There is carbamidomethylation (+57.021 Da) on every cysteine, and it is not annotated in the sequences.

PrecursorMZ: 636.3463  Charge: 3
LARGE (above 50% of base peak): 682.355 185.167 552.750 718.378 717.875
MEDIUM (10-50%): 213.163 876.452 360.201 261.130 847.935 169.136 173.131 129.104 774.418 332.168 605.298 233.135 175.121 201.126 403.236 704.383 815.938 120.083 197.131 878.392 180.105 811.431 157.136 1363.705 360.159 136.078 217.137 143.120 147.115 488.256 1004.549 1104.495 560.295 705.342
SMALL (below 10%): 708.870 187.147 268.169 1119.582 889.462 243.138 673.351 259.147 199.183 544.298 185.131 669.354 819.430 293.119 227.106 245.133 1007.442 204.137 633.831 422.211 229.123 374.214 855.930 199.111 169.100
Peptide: VLM[Oxidation]IAPFDKGTLSDVER (confidence 99%)
Modifications: oxidation on M3
Formula: C84H139N21O27S
Calculated monoisotopic mass: 1905.9870 Da
Protein match: Ribosome-recycling factor (frr, A0A1D2L3J1)
Protein positions: 64-80
Protein's organism: Brochothrix thermosphacta
Precursor neutral mass: 1906.017 Da
Explained peaks: 175.121: y1; 403.236: y3; 605.298: y5; 718.378: y6; 819.430: y7; 876.452: y8; 1004.549: y9; 1119.582: y10; 560.295: y10++; 633.831: y11++; 1363.705: y12; 682.355: y12++; 717.875: y13++; 774.418: y14++; 847.935: y15++; 213.163: b2; 360.201: b3; 673.351: y12-H2O++; 708.870: y13-H2O++; 815.938: y15-CH4SO++; 185.167: a2; 157.136: internal IA-CO; 169.100: internal AP; 173.131: internal LS-CO; 185.131: internal IA; 201.126: internal LS; 217.137: internal PF-CO; 229.123: internal VE; 233.135: internal LM[Oxidation]-CO; 245.133: internal PF; 261.130: internal LM[Oxidation]; 332.168: internal M[Oxidation]IA; 360.159: internal PFD; 374.214: internal LM[Oxidation]I; 488.256: internal PFDK; 120.083: Imm-F

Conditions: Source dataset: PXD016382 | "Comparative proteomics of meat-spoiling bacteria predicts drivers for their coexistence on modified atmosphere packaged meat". The protein sample was treated with trypsin for digestion. MS instrument: Q Exactive HF-X | fragmentation: HCD.